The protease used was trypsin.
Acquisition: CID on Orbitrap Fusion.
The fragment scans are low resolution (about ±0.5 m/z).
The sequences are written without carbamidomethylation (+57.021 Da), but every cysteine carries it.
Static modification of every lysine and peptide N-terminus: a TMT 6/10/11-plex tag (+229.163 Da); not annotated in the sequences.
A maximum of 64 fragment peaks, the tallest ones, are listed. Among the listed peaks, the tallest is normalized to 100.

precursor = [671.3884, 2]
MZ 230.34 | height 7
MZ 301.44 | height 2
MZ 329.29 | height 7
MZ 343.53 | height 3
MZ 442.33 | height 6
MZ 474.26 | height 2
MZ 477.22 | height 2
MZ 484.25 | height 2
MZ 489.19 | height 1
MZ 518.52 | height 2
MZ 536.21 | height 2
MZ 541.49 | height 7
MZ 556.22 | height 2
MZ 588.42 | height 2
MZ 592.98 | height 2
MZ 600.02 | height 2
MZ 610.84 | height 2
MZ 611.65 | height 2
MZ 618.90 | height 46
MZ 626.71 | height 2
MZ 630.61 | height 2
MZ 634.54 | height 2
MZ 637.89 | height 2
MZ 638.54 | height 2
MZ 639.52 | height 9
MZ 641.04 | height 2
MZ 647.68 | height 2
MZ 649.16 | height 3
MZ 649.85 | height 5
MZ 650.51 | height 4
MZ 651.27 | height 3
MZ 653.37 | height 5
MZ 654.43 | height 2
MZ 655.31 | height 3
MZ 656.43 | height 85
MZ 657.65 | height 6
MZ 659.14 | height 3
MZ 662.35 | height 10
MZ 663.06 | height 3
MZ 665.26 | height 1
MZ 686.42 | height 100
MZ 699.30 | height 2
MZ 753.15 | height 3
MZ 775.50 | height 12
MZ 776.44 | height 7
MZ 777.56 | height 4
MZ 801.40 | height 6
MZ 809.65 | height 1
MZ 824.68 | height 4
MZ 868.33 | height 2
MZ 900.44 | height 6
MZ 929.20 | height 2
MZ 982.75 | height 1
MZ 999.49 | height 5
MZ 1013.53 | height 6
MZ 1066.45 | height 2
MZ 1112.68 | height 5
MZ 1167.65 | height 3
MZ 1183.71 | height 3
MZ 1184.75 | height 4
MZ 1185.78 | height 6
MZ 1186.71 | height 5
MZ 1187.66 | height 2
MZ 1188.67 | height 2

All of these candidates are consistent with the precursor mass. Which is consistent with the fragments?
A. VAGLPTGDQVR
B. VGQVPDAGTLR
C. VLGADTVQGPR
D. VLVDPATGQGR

VLVDPATGQGR, candidate D.

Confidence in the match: almost certain
Peak identities:
m/z 329.29: b1
m/z 442.33: b2
m/z 541.49: b3
m/z 639.52: b4-17
m/z 656.43: b4
m/z 662.35: prec-18^2+
m/z 686.42: y7
m/z 801.40: y8
m/z 900.44: y9
m/z 1013.53: y10
m/z 1167.65: b10